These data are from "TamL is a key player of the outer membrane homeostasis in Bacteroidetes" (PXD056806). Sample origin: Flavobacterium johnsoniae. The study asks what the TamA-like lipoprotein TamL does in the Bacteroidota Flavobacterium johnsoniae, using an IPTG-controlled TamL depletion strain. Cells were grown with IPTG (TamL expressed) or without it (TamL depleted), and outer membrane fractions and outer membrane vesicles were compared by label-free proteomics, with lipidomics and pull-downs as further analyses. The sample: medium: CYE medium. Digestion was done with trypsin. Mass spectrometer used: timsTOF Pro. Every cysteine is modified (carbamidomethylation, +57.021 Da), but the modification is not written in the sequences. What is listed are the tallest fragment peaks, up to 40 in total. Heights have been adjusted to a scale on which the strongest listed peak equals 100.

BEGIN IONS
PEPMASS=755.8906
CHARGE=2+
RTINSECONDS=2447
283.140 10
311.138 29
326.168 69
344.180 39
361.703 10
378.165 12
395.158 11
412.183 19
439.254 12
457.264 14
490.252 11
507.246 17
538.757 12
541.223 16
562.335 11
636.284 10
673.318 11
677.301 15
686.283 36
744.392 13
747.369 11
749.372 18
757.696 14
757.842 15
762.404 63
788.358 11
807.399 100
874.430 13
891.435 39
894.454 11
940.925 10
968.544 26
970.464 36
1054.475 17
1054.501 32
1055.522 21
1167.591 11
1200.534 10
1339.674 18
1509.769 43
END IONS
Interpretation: ITQ[+0.9840]IYEGTSEIQK - 65%
Measured neutral mass: 1509.767 Da
Peak assignments: b3-H2O+ = 326.168 | b3+ = 344.180 | b4-H2O+ = 439.254 | b4+ = 457.264 | internal TQ[+0.9840]IY = 507.246 | y7-H2O+ = 744.392 | prec-NH3++ = 747.369 | b6+ = 749.372 | y7+ = 762.404 | y8-NH3+ = 874.430 | y8+ = 891.435 | y9+ = 1054.501 | y10+ = 1167.591